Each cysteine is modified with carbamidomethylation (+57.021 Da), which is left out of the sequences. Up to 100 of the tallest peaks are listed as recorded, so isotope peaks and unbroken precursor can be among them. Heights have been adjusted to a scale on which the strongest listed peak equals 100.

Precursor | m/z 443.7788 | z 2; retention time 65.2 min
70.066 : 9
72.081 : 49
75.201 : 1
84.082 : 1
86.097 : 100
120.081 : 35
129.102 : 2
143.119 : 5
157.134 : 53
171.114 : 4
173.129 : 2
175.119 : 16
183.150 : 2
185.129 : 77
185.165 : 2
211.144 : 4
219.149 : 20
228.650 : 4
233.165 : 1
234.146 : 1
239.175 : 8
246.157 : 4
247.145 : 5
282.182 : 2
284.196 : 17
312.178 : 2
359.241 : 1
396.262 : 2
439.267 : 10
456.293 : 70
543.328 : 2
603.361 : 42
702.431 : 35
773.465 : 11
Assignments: 175.12 is y1 +R | 246.16 is y2 +A | 359.24 is y3 +L | 456.29 is y4 +P | 228.65 is y4^2 | 603.36 is y5 +F | 702.43 is y6 +V | 773.47 is y7 +A | 185.13 is b2 +LA | 284.20 is b3 +V | 439.27 is y4-17 | 157.13 is a2 | 143.12 is int. AV-28 | 171.11 is int. AV | 183.15 is int. PL-28 | 211.14 is int. PL | 219.15 is int. VF-28 | 247.15 is int. VF | 282.18 is int. PLA | 70.07 is immonium P | 72.08 is immonium V | 86.10 is immonium L/I | 120.08 is immonium F
Sequence: LAVFPLAR
Conf.: very high, 99%
Share of listed intensity explained: 96% | Cleavages seen: 7 of 7 | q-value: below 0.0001 | Precursor neutral mass: 885.543 Da | Stretches of unproven order: none

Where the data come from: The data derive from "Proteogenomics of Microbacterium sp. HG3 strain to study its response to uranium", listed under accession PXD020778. This one is from Microbacterium sp. Sample details: strain: HG3. The proteins were cleaved with trypsin. Run on Q Exactive HF.